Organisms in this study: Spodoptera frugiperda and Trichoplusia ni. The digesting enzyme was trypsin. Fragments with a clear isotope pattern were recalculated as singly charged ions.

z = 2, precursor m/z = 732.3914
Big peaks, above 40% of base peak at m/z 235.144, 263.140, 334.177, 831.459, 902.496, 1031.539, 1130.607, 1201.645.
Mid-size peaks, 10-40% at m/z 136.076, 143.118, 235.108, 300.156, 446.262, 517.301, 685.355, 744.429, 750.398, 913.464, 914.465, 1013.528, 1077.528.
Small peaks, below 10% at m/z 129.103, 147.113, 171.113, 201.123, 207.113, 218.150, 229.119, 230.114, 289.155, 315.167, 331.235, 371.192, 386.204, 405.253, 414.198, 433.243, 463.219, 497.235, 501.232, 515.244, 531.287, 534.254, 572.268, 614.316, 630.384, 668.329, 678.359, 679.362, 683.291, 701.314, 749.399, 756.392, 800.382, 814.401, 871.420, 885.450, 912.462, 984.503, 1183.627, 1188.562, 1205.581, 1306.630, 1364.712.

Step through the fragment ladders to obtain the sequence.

With m/z 732.3914 and charge 2+, the precursor has a neutral mass of 1462.768 Da.

Beginning at water plus a proton (19.018), read the y ions from the C-terminus:
y1 147.113: +128.095 = K
y2 218.150: +71.037 = A
y3 331.235: +113.085 = L/I
y4 446.262: +115.027 = D
y5 517.301: +71.039 = A
y6 630.384: +113.083 = L/I
y7 744.429: +114.045 = N
y8 831.459: +87.030 = S
y9 902.496: +71.037 = A
y10 1031.539: +129.043 = E
y11 1130.607: +99.068 = V
y12 1201.645: +71.038 = A
y13 1364.712: +163.067 = Y
Gap between the last y ion and the whole peptide (MH+): 99.06 = V

We read the b series from the N-terminus, starting from a proton (1.007):
b2 263.140: +262.133 = a gap (could be V + Y, in either order)
b3 334.177: +71.037 = A
b4 433.243: +99.066 = V

matched_peptide = VYAVEASNIADIAK; calculated_mass = 1462.767 Da. The ladders do not distinguish L from I.

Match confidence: confident
Assigned peaks:
- y1, 147.113
- y2, 218.150
- y3, 331.235
- y4, 446.262
- y5, 517.301
- y6, 630.384
- y7, 744.429
- y8, 831.459
- y9, 902.496
- y10, 1031.539
- y11, 1130.607
- y12, 1201.645
- y13, 1364.712
- b2, 263.140
- b3, 334.177
- b4, 433.243
- y1-H2O, 129.103
- y2-NH3, 201.123
- y10-H2O, 1013.528
- y12-H2O, 1183.627
- a2, 235.144
- a4, 405.253
- AV-CO internal, 143.118
- AV internal, 171.113
- YA-CO internal, 207.113
- VE internal, 229.119
- YA internal, 235.108
- AVE internal, 300.156
- SNI internal, 315.167
- AVEA internal, 371.192
- ASNI internal, 386.204
- NIAD internal, 414.198
- YAVE internal, 463.219
- immonium Y, 136.076